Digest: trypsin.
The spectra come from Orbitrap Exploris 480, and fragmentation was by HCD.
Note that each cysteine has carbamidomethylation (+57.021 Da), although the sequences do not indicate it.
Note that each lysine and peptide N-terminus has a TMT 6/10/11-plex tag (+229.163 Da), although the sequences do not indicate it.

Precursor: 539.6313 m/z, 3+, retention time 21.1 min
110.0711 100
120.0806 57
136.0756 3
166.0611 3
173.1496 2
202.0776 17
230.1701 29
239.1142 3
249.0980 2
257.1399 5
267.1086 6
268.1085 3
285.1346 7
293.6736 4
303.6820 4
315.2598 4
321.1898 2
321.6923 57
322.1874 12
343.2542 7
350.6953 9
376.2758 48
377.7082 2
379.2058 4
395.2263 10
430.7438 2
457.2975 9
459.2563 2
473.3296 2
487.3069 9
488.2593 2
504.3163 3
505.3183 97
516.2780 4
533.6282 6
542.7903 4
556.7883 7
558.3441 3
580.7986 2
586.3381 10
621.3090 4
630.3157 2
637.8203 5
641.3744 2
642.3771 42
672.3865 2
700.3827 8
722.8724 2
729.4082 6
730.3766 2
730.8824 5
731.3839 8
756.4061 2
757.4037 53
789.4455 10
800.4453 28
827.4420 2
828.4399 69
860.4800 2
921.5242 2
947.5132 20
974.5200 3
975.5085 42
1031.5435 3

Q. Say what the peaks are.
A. 376.2758 y1 +K, 505.3183 y2 +E, 642.3771 y3 +H, 321.6923 y3²⁺, 789.4455 y4 +F, 395.2263 y4²⁺, 860.4800 y5 +A, 430.7438 y5²⁺, 459.2563 y6²⁺ +G, 974.5200 y7 +G, 1031.5435 y8 +G, 516.2780 y8²⁺, 580.7986 y9²⁺ +E, 637.8203 y10²⁺ +N, 343.2542 b1 +L, 457.2975 b2 +N, 586.3381 b3 +E, 700.3827 b5 +GG, 757.4037 b6 +G, 828.4399 b7 +A, 975.5085 b8 +F, 556.7883 b9²⁺ +H, 621.3090 b10²⁺ +E, 487.3069 y2-H2O, 315.2598 a1, 558.3441 a3, 672.3865 a5, 729.4082 a6, 800.4453 a7, 947.5132 a8, 533.6282 parent-H2O³⁺, 239.1142 internal HE-CO, 249.0980 internal HE-H2O, 257.1399 internal FH-CO, 267.1086 internal HE, 285.1346 internal FH, 110.0711 imm(H), 120.0806 imm(F), 230.1701 intact tag

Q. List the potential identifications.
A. LNEGGGAFHEK - confident

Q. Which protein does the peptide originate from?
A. DEAD/DEAH box helicase (AOB46_05655, A0A0N0IXM7, Chryseobacterium indologenes), residues 402 to 412 (shared; other genes: 3).